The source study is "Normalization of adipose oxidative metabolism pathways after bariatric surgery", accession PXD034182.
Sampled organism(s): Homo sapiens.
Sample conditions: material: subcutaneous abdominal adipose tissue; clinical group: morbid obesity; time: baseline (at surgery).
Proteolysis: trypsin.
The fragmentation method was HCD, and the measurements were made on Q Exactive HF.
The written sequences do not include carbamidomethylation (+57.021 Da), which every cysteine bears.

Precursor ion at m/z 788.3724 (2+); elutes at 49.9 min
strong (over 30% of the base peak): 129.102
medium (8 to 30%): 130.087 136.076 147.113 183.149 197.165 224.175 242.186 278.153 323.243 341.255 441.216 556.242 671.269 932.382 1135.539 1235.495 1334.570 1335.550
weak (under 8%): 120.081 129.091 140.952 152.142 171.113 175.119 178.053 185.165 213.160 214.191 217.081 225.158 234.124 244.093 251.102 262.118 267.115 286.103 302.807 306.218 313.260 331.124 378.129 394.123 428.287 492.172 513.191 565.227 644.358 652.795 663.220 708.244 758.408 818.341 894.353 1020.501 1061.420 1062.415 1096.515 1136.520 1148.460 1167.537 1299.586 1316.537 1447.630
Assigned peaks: 120.081 imm(F), 129.102 y1-H2O, 130.087 y1-NH3, 136.076 imm(Y), 147.113 y1, 185.165 internal LV-CO, 213.160 internal LV, 214.191 a2, 217.081 internal SE, 224.175 b2-H2O, 225.158 b2-NH3, 234.124 internal NF-CO, 242.186 b2, 244.093 internal EN, 262.118 internal NF, 278.153 y2, 313.260 a3, 323.243 b3-H2O, 331.124 internal SEN, 341.255 b3, 378.129 internal FDD, 394.123 internal DDY, 428.287 b4, 441.216 y3, 492.172 internal NFDD, 556.242 y4, 644.358 b6, 671.269 y5, 758.408 b7, 818.341 y6, 932.382 y7, 1020.501 b9, 1061.420 y8, 1062.415 y8 isotope, 1135.539 b10, 1148.460 y9, 1235.495 y10, 1316.537 y11-H2O, 1334.570 y11, 1447.630 y12
Candidate peptides:
1. KLVSSENFDDYMK (0.99)
Modified residues: none | Chemical formula: C69H106N16O24S | Error: +1.0 ppm | Intensity explained: 79% | Cleavages seen: 12 of 12 | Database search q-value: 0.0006 | Precursor neutral mass: 1574.730 Da